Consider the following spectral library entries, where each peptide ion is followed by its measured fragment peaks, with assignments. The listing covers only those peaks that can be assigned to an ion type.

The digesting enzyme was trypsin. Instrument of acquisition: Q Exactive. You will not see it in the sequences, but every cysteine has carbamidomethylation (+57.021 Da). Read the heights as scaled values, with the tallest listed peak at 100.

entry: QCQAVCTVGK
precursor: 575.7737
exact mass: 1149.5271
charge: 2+
mz  norm. int.  Annotation
101.070  48  a1
101.108  4  imm(K)
129.103  76  y1-H2O
130.087  28  y1-NH3
133.044  34  imm(C(cam))
143.118  29  int AV-CO
147.113  51  y1
171.113  16  int AV
173.129  11  int TV-CO
183.113  15  int TV-H2O
186.124  20  y2-H2O
200.104  4  int QA
201.124  11  int TV
204.135  100  y2
244.076  53  int CT-H2O
258.144  5  int TVG
261.103  7  a2
262.086  9  int CT
271.087  23  b2-H2O
272.070  38  b2-NH3
289.097  23  b2
299.173  5  int QAV
303.203  33  y3
343.144  10  int VCT-H2O
360.135  9  int CQA
361.155  9  int VCT
399.148  9  b3-H2O
400.129  71  b3-NH3
404.251  24  y4
422.721  6  y8-H2O²⁺
470.183  27  b4-H2O
471.165  34  b4-NH3
564.285  56  y5
569.250  21  b5-H2O
663.355  41  y6
734.387  31  y7
831.309  8  b7-NH3
845.425  9  y8-NH3
862.441  12  y8
END
Probability correct: 99%

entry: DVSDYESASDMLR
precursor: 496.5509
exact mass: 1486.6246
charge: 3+
mz  norm. int.  Annotation
102.056  20  imm(E)
104.054  10  imm(M)
136.076  100  imm(Y)
158.092  23  y1-NH3
175.120  76  y1
187.108  71  a2
215.104  18  b2
271.176  2  y2-NH3
288.205  6  y2
419.245  26  y3
534.273  5  y4
621.299  21  y5
779.371  9  y7
END
Probability correct: 99%

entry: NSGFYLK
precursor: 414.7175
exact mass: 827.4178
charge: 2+
mz  norm. int.  Annotation
120.081  100  imm(F)
129.103  34  y1-H2O
130.087  32  y1-NH3
136.076  65  imm(Y)
147.113  35  y1
174.088  12  a2
202.082  7  b2
231.113  24  a3
242.076  2  b3-NH3
242.185  2  y2-H2O
260.198  24  y2
274.119  2  int SGF-H2O
277.155  2  y4-NH3²⁺
283.145  6  int FY-CO
292.129  9  int SGF
311.141  3  int FY
368.160  5  int GFY
423.262  22  y3
570.331  7  y4
627.353  3  y5
END
Probability correct: 99%

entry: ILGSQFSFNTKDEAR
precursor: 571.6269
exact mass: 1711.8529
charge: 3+
mz  norm. int.  Annotation
120.081  100  imm(F)
143.119  11  int LG-CO
145.061  12  int GS
171.113  20  int LG
175.120  36  y1
198.087  7  int SQ-H2O
199.181  87  a2
207.113  39  int FS-CO
216.098  16  int SQ
217.098  7  int FS-H2O
227.176  20  b2
235.108  17  int FS
240.135  6  int LGS-H2O
246.157  44  y2
255.109  14  int GSQ-H2O
258.146  11  int LGS
273.120  11  int GSQ
349.151  2  int SFN
363.167  7  int SQF
375.201  36  y3
417.211  2  y7²⁺
420.190  3  int GSQF
482.226  2  y8-NH3²⁺
490.229  18  y4
490.746  3  y8²⁺
618.321  18  y5
629.328  3  b6-NH3
662.818  3  y11-H2O²⁺
719.371  21  y6
816.387  14  y7-NH3
833.407  27  y7
963.453  3  y8-NH3
980.476  25  y8
1049.509  2  y9-H2O
1050.490  9  y9-NH3
1067.510  98  y9
1197.561  6  y10-NH3
1214.592  39  y10
1325.614  25  y11-NH3
1486.683  7  y13
END
Probability correct: 99%

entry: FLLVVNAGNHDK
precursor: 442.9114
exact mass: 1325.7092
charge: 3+
mz  norm. int.  Annotation
110.072  9  imm(H)
120.081  100  imm(F)
130.086  3  y1-NH3
147.113  6  y1
171.150  6  int VV-CO
185.165  23  int LV-CO
199.144  3  int VV
199.181  6  int LL-CO
213.160  12  int LV
214.118  3  int VN
227.176  7  int LL
233.165  30  a2
253.093  4  int HD
261.160  13  b2
262.140  3  y2
313.188  1  int VVN
374.244  4  b3
378.174  2  y7²⁺
381.187  1  y3-H2O
399.199  7  y3
553.235  2  y5-NH3
570.262  5  y5
641.298  10  y6
738.312  10  y7-NH3
755.345  19  y7
837.377  2  y8-NH3
854.407  18  y8
936.446  2  y9-NH3
END
Probability correct: 99%

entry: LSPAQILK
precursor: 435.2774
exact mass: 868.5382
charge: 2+
mz  norm. int.  Annotation
101.071  13  imm(Q)
129.102  29  y1-H2O
130.086  25  y1-NH3
141.102  15  int PA-CO
147.113  33  y1
157.097  2  int SP-CO
169.097  13  int PA
173.129  49  a2
183.113  1  b2-H2O
185.093  2  int SP
199.181  6  int IL-CO
200.103  16  int AQ
201.124  21  b2
214.155  5  int QI-CO
227.176  5  int IL
242.150  5  int QI
242.186  3  y2-H2O
260.197  17  y2
297.156  83  int PAQ
313.187  9  int AQI
326.707  2  y6-NH3²⁺
355.233  2  int QIL
373.282  15  y3
384.187  3  int SPAQ
410.240  40  int PAQI
426.270  2  parent-H2O²⁺
483.328  3  y4-H2O
484.312  6  y4-NH3
497.268  3  b5
501.336  11  y4
523.323  6  int PAQIL
572.377  38  y5
669.430  100  y6
756.454  6  y7
END
Probability correct: 99%